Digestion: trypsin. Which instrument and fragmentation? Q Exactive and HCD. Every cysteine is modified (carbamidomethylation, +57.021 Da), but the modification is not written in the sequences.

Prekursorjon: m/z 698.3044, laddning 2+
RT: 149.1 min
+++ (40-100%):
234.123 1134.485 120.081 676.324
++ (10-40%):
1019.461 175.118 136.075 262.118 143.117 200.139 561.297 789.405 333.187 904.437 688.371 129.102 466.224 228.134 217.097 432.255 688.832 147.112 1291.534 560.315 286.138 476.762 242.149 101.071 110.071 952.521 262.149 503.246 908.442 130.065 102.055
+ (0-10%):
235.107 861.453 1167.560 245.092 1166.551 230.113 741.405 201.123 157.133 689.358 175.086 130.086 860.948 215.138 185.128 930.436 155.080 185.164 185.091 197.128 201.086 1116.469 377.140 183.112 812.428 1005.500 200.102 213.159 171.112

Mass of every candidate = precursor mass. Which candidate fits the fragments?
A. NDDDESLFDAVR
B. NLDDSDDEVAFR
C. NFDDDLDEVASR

NFDDDLDEVASR, labeled C.

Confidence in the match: near certain
Peak identities:
102.055  imm E
120.081  imm F
143.117  internal VA-28
171.112  internal VA
175.118  y1
234.123  a2
245.092  b2-17
262.118  b2
262.149  y2
333.187  y3
377.140  b3
432.255  y4
561.297  y5
676.324  y6
789.405  y7
904.437  y8
1019.461  y9
1134.485  y10